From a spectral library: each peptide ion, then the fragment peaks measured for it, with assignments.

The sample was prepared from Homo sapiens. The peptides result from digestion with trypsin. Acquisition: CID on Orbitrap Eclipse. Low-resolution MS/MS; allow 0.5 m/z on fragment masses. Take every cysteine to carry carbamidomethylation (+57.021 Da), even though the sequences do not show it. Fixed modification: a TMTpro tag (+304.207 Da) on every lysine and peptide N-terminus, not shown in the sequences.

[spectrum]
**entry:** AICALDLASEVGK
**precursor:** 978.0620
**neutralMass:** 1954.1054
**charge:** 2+
M/Z|I(rel)|label
376.32|0.17|b(1)
451.33|0.21|y(1)
489.29|0.24|b(2)
508.37|0.48|y(2)
607.43|0.32|y(3)
614.24|0.16|
649.36|0.15|b(3)
720.38|0.22|b(4)
736.54|0.25|y(4)
791.53|0.10|
800.29|0.36|
823.52|0.56|y(5)
833.53|0.37|b(5)
842.32|0.52|
861.11|0.12|
894.53|0.41|y(6)
895.53|0.11|y(6) iso1
904.94|0.12|
910.66|0.12|
913.21|0.16|
916.17|0.12|
925.53|0.12|
932.70|0.15|
938.49|0.13|
948.55|1.00|b(6)
949.59|0.24|b(6) iso1
950.65|0.13|
951.50|0.12|
955.74|0.14|
956.84|0.28|
957.84|0.12|
959.65|0.12|
1007.63|0.68|y(7)
1008.58|0.12|y(7) iso1
1033.75|0.12|
1056.56|0.18|
1061.59|0.39|b(7)
1084.53|0.11|
1112.57|0.11|
1113.67|0.11|
1122.70|0.38|y(8)
1132.64|0.64|b(8)
1133.62|0.11|b(8) iso1
1219.66|0.12|b(9)
1235.70|0.20|y(9)
1277.79|0.15|
1306.83|0.17|y(10)
1330.78|0.27|b(10)-18
1331.82|0.14|b(10)-18 iso1
1348.75|0.31|b(10)
1379.09|0.15|
1447.79|0.50|b(11)
1448.72|0.18|b(11) iso1
1466.81|0.34|y(11)
1504.84|0.17|b(12)
1579.91|0.22|y(12)
1794.06|0.21|
1795.02|0.22|
1796.03|0.19|
1797.05|0.16|
1798.07|0.27|
1798.98|0.25|
1799.94|0.42|
1800.99|0.36|
Match probability: 99%

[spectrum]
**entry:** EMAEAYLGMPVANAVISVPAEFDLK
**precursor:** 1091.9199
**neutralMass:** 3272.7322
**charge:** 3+
M/Z|I(rel)|label
451.35|0.05|y(1)
552.26|0.04|
562.44|0.07|y(7)(2+)
564.54|0.04|
734.43|0.04|
784.49|0.05|b(12)(2+)
833.51|0.06|
836.47|0.04|b(5)
877.13|0.54|b(14)(2+)
878.04|0.10|
912.66|0.05|
917.78|0.05|
919.65|0.07|
920.58|0.09|
922.58|0.04|
926.67|0.61|b(15)(2+)
927.59|0.10|
928.83|0.05|
952.45|0.04|
983.23|0.60|b(16)(2+)
984.08|0.13|
987.68|0.11|y(16)(2+)
988.68|0.04|
999.47|0.05|b(6)
1017.41|0.12|b(17)-18(2+)
1018.10|0.09|
1021.56|0.06|
1022.55|0.05|
1026.75|0.09|b(17)(2+)
1027.90|0.04|
1033.62|0.07|
1042.48|0.70|
1043.14|0.33|
1059.18|0.11|
1060.14|0.28|
1067.29|0.43|b(18)-18(2+)
1068.06|0.11|
1069.30|0.05|
1074.30|0.10|
1112.56|0.10|b(7)
1113.61|0.04|b(7) iso1
1122.73|0.05|
1123.60|1.00|y(7)
1124.62|0.49|
1125.64|0.09|
1138.81|0.06|
1169.66|0.05|b(8)
1221.22|0.05|
1222.60|0.13|y(8)
1223.70|0.07|y(8) iso1
1250.66|0.05|
1299.67|0.05|
1300.58|0.28|b(9)
1301.61|0.18|b(9) iso1
1302.51|0.05|
1309.70|0.16|y(9)
1310.76|0.12|y(9) iso1
1322.37|0.12|
1323.20|0.04|
1350.72|0.04|
1422.83|0.08|y(10)
1480.72|0.04|
1496.78|0.05|b(11)
1509.92|0.04|
Match probability: 99%